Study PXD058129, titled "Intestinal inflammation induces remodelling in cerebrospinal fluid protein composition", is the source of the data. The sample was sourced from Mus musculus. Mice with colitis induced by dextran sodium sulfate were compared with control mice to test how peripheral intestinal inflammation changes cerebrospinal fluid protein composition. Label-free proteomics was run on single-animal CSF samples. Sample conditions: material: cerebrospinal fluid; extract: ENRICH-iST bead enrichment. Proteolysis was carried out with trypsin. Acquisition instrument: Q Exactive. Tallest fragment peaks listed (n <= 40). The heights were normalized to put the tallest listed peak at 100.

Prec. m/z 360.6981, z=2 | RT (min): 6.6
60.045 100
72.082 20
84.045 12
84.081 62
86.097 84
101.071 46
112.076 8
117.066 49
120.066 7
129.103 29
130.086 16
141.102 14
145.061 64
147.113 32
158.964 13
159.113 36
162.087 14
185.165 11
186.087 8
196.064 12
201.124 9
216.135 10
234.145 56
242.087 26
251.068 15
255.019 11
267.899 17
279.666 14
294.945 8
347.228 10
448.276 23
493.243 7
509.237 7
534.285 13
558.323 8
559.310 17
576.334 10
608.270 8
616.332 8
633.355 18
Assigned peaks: 60.045 = a1, 84.045 = imm. Q-NH3, 84.081 = imm. K-NH3, 86.097 = imm. L/I, 101.071 = imm. Q, 117.066 = a2, 129.103 = y1-H2O, 130.086 = y1-NH3, 145.061 = b2, 147.113 = y1, 186.087 = int GQ, 201.124 = int LS, 216.135 = y2-H2O, 234.145 = y2, 279.666 = y5-H2O²⁺, 347.228 = y3, 448.276 = y4, 558.323 = y5-H2O, 559.310 = y5-NH3, 576.334 = y5, 616.332 = y6-NH3, 633.355 = y6
Proposed peptide: SGQTLSK, 0.99
Bonds covered: 6 of 6